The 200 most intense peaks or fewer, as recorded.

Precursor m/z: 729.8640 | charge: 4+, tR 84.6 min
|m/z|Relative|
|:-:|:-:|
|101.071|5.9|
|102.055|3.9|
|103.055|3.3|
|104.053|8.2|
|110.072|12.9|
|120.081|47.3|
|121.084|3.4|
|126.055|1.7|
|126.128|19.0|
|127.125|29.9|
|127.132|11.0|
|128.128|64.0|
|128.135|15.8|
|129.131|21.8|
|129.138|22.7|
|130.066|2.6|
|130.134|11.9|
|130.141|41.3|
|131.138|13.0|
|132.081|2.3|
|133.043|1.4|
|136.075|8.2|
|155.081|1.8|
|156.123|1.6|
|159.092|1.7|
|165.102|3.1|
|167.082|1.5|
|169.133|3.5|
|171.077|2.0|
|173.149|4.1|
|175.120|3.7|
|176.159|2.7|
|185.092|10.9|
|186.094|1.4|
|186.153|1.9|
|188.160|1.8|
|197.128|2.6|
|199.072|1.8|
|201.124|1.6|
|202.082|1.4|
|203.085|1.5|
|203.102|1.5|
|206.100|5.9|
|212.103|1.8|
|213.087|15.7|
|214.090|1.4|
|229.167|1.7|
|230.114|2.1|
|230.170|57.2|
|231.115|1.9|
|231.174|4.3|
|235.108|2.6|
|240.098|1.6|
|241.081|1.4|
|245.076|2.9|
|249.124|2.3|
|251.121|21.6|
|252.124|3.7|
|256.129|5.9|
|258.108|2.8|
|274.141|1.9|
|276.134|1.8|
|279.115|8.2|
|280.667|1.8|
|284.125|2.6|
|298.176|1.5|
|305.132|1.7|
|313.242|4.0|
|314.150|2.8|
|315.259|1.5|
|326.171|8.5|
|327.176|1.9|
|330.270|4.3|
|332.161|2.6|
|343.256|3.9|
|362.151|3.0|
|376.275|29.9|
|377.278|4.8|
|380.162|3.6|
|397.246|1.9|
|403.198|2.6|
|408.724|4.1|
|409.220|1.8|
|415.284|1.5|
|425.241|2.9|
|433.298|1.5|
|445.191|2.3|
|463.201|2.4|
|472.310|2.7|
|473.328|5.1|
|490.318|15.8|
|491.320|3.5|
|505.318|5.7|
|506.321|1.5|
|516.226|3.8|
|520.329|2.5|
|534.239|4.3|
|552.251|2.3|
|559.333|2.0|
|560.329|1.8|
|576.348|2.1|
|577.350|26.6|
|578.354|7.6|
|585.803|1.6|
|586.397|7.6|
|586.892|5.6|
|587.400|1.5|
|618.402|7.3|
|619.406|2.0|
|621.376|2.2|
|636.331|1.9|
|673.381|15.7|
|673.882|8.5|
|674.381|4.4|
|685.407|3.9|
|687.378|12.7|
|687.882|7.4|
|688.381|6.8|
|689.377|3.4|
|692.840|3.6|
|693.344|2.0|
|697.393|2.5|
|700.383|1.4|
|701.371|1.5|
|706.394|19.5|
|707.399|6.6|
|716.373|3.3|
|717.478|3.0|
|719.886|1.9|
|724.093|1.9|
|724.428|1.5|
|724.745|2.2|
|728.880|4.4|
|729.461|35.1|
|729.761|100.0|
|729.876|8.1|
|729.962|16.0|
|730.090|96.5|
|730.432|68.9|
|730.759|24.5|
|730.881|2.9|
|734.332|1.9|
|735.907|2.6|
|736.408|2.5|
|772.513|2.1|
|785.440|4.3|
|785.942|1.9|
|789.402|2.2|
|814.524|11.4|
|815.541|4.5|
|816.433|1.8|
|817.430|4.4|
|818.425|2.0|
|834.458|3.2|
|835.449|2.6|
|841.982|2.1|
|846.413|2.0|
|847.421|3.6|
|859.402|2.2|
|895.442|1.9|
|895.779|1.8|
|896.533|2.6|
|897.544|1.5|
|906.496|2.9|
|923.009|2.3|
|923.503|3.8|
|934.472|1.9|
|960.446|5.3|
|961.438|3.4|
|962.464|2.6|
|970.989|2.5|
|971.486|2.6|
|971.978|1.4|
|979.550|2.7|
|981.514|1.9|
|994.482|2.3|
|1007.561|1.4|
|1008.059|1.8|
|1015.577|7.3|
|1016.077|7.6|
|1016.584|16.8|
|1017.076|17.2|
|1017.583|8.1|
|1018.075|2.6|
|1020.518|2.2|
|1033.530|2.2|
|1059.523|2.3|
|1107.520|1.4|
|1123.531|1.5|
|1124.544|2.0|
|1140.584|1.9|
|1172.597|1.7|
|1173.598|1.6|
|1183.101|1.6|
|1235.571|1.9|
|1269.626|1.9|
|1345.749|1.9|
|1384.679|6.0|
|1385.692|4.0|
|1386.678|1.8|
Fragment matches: tag reporter at 128.13, tag ion at 230.17, immonium F at 120.08, tag reporter at 130.14, y(1) at 376.28, tag reporter at 127.13, y(3) at 577.35, tag reporter at 129.14, tag reporter at 129.13, a(2) at 251.12, y(4) at 706.39, tag reporter at 126.13, y(2) at 490.32, tag reporter at 128.14, tag reporter at 131.14, tag reporter at 130.13, tag reporter at 127.13, int PDL at 326.17, b(2) at 279.12, immonium M at 104.05, y(3) isotope at 578.35, y(4)-H2O at 688.38, y(4) isotope at 707.40, y(20)-NH3++ at 1384.68, immonium Q at 101.07, int TTA-H2O at 256.13, y(1) isotope at 377.28, y(5)-NH3 at 817.43, tag ion isotope at 231.17, b(5)-H2O at 534.24, y(5)-H2O++ at 408.72, immonium E at 102.06, a(2) isotope at 252.12, b(3) at 380.16, y(2) isotope at 491.32, immonium F isotope at 121.08, int NK[TMT6plex]ED at 716.37, y(5) at 834.46, b(3)-H2O at 362.15, int PDLV at 425.24, y(2)-H2O at 472.31, y(12)-NH3++ at 962.46, int APD at 284.13, y(12)++ isotope at 971.49, y(12)++ at 970.99, b(4)-H2O at 463.20, b(5) at 552.25, b(8)-H2O at 859.40, y(13)++ at 1020.52, b(13)++ at 846.41, y(3)-H2O at 559.33, y(6) at 981.51, int TTA at 274.14, int PDL isotope at 327.18, y(5)-H2O at 816.43, y(5)-NH3++ at 409.22, y(3)-NH3 at 560.33, y(3)-NH3++ at 280.67, y(16)++ at 1183.10
Plausible peptides:
  MFTTAPDLVNK[TMT6plex]EDEDFQESNK[TMT6plex] [very strong, 99%]
Elemental formula: C121[13C]8H200N28[15N]2O44S
Calculated monoisotopic mass: 2915.4264 Da
Explained intensity: 43%
Bond coverage: 12 of 20
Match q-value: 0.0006
Observed mass: 2915.427 Da

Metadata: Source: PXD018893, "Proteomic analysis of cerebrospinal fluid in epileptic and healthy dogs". Material from Canis lupus familiaris was analysed. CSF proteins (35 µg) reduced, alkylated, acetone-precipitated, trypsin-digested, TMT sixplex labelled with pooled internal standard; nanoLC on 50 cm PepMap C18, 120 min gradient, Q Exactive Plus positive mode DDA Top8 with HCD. Sample conditions: material: cerebrospinal fluid. Digestion: trypsin. Measurements were performed with Q Exactive Plus as the instrument.